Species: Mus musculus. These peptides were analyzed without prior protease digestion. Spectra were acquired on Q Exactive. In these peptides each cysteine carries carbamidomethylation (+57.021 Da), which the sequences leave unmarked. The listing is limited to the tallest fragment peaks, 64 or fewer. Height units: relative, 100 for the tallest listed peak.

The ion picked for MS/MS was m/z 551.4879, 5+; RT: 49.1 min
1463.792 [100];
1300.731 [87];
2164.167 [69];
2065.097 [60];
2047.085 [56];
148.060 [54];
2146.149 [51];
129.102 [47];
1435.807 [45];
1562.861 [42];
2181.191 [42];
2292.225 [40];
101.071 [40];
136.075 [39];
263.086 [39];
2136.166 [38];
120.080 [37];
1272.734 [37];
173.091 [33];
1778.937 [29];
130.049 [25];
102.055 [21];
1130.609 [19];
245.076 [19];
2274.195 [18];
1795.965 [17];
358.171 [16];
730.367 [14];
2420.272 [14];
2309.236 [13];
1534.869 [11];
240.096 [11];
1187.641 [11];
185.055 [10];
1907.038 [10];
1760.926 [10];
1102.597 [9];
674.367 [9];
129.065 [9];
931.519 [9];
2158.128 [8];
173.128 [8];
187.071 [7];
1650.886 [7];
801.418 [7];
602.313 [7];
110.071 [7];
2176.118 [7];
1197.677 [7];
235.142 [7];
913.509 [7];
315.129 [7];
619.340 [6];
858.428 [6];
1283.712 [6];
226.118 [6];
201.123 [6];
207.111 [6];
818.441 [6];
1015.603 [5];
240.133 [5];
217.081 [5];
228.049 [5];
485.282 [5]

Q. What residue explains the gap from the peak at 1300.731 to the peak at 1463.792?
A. The two peaks differ by 163.061; this matches tyrosine (Y), residue mass 163.063.

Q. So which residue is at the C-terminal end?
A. Glutamate (E).

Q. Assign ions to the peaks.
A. 101.071 immonium Q, 102.055 immonium E, 120.080 immonium F, 130.049 y1-H2O+, 136.075 immonium Y, 148.060 y1+, 173.128 int. TV-CO, 187.071 int. AD, 201.123 int. TV, 217.081 int. SE, 226.118 b2-NH3+, 245.076 y2-H2O+, 263.086 y2+, 315.129 int. QAD, 358.171 b3+, 1015.603 b8+, 1187.641 b10+, 1272.734 a11+, 1283.712 b11-NH3+, 1300.731 b11+, 1435.807 a12+, 1463.792 b12+, 1534.869 a13+, 1562.861 b13+, 1760.926 b15-H2O+, 1778.937 b15+, 1907.038 b16+, 2047.085 b18-H2O+, 2065.097 b18+, 2136.166 a19+, 2146.149 b19-H2O+, 2164.167 b19+, 2274.195 b20-H2O+, 2292.225 b20+, 2420.272 b21+

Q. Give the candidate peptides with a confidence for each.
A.
* NKDIRKFLDGIYVSEKGTVQQADE: high

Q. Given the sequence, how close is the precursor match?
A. Against the calculated m/z of 551.4879, the error is 0.0 ppm.

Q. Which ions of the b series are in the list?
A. b3, b8, b10, b11, b12, b13, b15, b16, b18, b19, b20 and b21.